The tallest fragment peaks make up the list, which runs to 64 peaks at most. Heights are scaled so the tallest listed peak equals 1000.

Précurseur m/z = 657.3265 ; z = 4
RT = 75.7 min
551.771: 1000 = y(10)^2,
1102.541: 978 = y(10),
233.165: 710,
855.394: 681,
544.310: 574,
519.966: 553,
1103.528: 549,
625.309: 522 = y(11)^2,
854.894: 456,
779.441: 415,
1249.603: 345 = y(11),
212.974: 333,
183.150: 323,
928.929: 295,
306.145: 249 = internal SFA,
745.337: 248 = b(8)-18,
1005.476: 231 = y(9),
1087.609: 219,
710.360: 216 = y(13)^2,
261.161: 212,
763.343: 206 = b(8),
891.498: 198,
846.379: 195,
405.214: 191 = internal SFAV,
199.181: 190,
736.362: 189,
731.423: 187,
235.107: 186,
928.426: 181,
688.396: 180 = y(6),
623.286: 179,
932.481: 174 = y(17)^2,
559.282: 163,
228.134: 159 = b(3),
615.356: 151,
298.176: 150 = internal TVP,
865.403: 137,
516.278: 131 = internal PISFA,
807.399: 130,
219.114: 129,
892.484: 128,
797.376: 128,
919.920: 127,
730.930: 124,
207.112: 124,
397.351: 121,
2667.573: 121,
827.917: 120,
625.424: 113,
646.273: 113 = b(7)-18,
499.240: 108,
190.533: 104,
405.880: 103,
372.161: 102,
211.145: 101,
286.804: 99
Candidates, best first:
  GLGMGM[Oxidation]TVPISFAVFPSDDGDLQKK, probability 50%
  GLGM[Oxidation]GMTVPISFAVFPSDDGDLQKK, probability 35%
The doubt is over which residue is modified.
Measured neutral mass: 2625.277 Da

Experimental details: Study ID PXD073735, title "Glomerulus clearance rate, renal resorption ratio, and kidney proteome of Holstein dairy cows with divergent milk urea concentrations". Sample organism: Bos taurus. Experimental condition: strain: German Holstein; material: kidney cortex and medulla; medium: total mixed ration, 15% crude protein. Peptides were produced with trypsin as the protease. Acquired on Q Exactive HF.